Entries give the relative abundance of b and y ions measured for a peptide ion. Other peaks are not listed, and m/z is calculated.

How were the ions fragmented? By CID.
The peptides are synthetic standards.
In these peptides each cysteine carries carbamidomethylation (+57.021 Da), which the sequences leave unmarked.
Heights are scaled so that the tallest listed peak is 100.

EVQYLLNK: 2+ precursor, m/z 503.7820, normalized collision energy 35
[147.113 3] <y1>|[229.118 9] <b2>|[244.166 8] <y4(2+)>|
[261.156 50] <y2>|[325.697 1] <y5(2+)>|[357.177 14] <b3>|
[374.240 100] <y3>|[389.727 38] <y6(2+)>|[439.261 1] <y7(2+)>|
[487.324 74] <y4>|[520.240 1] <b4>|[633.324 11] <b5>|
[650.387 90] <y5>|[746.408 7] <b6>|[778.446 37] <y6>|
[860.451 2] <b7>

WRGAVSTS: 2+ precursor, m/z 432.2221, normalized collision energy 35
[207.098 28] <y2>|[285.661 1] <b5(2+)>|[294.130 26] <y3>|
[329.177 1] <b6(2+)>|[339.182 1] <y7(2+)>|[343.188 11] <b2>|
[379.701 92] <b7(2+)>|[393.198 7] <y4>|[464.235 1] <y5>|
[471.246 16] <b4>|[521.257 8] <y6>|[570.315 100] <b5>|
[657.347 60] <b6>|[677.358 1] <y7>|[758.394 64] <b7>

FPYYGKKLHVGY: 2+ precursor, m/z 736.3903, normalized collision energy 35
[239.103 3] <y2>|[245.128 7] <b2>|[338.171 4] <y3>|
[408.192 15] <b3>|[442.737 2] <b7(2+)>|[451.266 3] <y8(2+)>|
[475.230 15] <y4>|[499.279 1] <b8(2+)>|[532.798 10] <y9(2+)>|
[567.808 22] <b9(2+)>|[571.255 11] <b4>|[588.314 9] <y5>|
[614.330 62] <y10(2+)>|[617.343 97] <b10(2+)>|[628.277 4] <b5>|
[645.853 33] <b11(2+)>|[662.856 100] <y11(2+)>|[716.409 17] <y6>